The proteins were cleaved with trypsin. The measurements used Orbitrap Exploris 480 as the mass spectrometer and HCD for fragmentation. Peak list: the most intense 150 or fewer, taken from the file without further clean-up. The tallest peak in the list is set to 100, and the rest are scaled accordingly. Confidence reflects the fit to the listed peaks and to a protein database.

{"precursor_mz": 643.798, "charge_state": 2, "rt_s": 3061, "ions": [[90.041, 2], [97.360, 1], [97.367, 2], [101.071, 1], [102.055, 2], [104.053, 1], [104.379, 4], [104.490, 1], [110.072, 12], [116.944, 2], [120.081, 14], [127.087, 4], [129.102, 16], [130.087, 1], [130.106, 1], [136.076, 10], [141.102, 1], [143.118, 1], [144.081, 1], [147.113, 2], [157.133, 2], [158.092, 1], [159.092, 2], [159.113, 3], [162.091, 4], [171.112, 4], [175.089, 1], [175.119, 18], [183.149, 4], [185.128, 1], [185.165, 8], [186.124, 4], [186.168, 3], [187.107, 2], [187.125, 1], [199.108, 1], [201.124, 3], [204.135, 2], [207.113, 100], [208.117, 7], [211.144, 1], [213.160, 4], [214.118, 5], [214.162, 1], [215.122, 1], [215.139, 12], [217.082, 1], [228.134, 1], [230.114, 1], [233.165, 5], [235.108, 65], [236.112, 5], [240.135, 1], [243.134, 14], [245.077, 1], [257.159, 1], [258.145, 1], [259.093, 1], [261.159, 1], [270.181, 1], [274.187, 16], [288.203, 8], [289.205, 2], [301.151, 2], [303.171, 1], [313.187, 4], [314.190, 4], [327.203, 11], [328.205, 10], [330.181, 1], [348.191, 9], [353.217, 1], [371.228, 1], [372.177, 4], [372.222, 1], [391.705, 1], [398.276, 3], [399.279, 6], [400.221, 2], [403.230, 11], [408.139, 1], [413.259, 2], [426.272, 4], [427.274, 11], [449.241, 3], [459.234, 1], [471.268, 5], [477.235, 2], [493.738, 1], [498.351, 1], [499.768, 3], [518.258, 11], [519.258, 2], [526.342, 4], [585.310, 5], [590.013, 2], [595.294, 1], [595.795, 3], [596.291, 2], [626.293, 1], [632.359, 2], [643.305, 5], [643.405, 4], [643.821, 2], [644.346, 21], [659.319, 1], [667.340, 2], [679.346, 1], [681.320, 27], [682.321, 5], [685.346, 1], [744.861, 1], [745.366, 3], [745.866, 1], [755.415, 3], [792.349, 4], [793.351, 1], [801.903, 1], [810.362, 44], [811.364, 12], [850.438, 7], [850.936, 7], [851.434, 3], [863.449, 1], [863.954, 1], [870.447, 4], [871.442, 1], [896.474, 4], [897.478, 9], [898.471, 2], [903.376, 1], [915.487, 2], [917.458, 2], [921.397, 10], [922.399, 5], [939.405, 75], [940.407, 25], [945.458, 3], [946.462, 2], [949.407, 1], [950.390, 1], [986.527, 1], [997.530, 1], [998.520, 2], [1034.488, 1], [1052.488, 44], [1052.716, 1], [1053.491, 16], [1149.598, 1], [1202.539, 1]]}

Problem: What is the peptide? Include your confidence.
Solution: SFIEEYDEVR
Est. probability: 99%

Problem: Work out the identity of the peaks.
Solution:
ion	m/z
a2+	207.113
y7+	939.405
b2+	235.108
y6+	810.362
y8+	1052.488
y5+	681.320
y7+ isotope	940.407
y1+	175.119
y8+ isotope	1053.491
y2+	274.187
internal IE	243.134
imm F	120.081
internal IE-CO	215.139
y6+ isotope	811.364
y3+	403.230
y4+	518.258
y7-H2O+	921.397
imm Y	136.076
b3+	348.191
a2+ isotope	208.117
internal FI-CO	233.165
y5+ isotope	682.321
b2+ isotope	236.112
y7-H2O+ isotope	922.399
internal IEE	372.177
y6-H2O+	792.349
a4+	449.241
imm E	102.055
y4+ isotope	519.258
b4+	477.235
internal FI	261.159
internal EE	259.093
y6-H2O+ isotope	793.351
y1-NH3+	158.092
b3-H2O+	330.181
y8-H2O+	1034.488
internal DE	245.077
y2-NH3+	257.159
internal DE-CO	217.082
internal EYD	408.139

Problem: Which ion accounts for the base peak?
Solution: m/z 207.113 is assigned as a2+, that is, the first 2 residues (SF), charge 1+, minus CO.